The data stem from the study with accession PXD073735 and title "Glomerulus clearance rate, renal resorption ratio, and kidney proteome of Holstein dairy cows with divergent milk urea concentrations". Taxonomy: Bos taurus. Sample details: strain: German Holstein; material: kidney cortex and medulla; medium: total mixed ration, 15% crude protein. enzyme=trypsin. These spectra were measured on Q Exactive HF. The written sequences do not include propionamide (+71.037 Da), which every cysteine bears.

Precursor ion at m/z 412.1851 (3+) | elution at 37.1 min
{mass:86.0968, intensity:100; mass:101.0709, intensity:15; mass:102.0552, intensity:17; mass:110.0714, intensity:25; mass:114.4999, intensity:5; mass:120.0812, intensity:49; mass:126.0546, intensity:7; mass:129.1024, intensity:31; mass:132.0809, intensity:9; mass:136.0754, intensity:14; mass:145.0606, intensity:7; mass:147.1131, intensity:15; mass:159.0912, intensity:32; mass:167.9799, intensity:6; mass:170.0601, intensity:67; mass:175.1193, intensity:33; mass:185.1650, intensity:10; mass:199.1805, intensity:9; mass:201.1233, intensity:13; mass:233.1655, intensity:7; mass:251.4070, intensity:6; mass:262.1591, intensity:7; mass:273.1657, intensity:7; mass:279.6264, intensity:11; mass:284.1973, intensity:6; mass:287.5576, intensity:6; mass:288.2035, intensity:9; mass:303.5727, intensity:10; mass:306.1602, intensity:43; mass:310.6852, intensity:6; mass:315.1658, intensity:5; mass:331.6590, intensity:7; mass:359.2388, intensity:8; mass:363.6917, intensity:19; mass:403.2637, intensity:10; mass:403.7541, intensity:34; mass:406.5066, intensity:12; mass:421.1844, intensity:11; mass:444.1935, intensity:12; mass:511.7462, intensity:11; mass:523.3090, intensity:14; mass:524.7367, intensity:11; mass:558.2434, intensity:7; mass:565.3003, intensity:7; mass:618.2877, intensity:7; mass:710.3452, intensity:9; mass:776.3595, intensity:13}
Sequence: WGSQAFHN(+0.98)MR (prob. 0.99)
Intensity explained: 35%; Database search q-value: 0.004; Protein: Cytoplasmic aconitate hydratase (ACO1, Q0VCU1); Residues: 159-168; Precursor neutral mass: 1233.533 Da
Explained peaks: y1 +R 175.1193; y2 +M 306.1602; y3 +N(+0.98) 421.1844; y4 +H 558.2434; y4^2+ 279.6264; y6 +AF 776.3595; y9^2+ +GSQ 524.7367; y7-17^2+ 444.1935; p-17^3+ 406.5066; immonium Q 101.0709; immonium H 110.0714; immonium F 120.0812; immonium W 159.0912